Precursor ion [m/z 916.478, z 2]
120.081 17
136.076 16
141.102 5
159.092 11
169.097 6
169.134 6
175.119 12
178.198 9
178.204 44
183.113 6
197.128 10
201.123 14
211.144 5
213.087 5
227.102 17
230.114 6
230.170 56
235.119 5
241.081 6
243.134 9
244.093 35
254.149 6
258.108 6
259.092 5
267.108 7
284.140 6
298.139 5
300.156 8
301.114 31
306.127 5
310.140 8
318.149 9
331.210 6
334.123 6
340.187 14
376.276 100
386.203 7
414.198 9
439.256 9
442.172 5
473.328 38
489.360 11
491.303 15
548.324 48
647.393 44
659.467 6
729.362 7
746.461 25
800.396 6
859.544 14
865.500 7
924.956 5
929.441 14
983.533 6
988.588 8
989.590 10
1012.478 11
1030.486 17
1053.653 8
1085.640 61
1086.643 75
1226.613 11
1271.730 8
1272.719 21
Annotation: 159.09 = Imm-W, 230.17 = tag ion, 244.09 = b2, 300.16 = int. EGL, 301.11 = b3, 318.15 = int. GLM[+15.9949], 340.19 = int. PEL, 376.28 = y1, 386.20 = a4, 414.20 = b4, 439.26 = int. PELV, 491.30 = y2, 548.32 = y3, 647.39 = y4, 746.46 = y5, 859.54 = y6, 988.59 = y7, 1085.64 = y8, 1086.64 = y8 isotope, 1271.73 = y9
Top hit: NEGLM[+15.9949]WPELVVGDK[+229.1629] - secure
Modifications: oxidation on M5 and a TMT 6/10/11-plex tag on K14; Elemental formula: C79[13C]4H131N18[15N]O25S; Calculated monoisotopic mass: 1830.9389 Da; Explained intensity: 57%; Bond coverage: 12 of 13; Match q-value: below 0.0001; Taxon: Mus musculus; Measured neutral mass: 1830.941 Da; Residues whose order the peaks leave open: N1-E2

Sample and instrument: The biological material was derived from Mus musculus. Sample details: run type: fraction series; material: liver; genotype: Hlcs floxed; time: 24 h fasted; tmt mix: eGFP-injected control and iCre-injected Hlcs liver knockout; fraction: 14. The proteins underwent trypsin digestion. Recorded with HCD fragmentation (instrument: Orbitrap Fusion Lumos).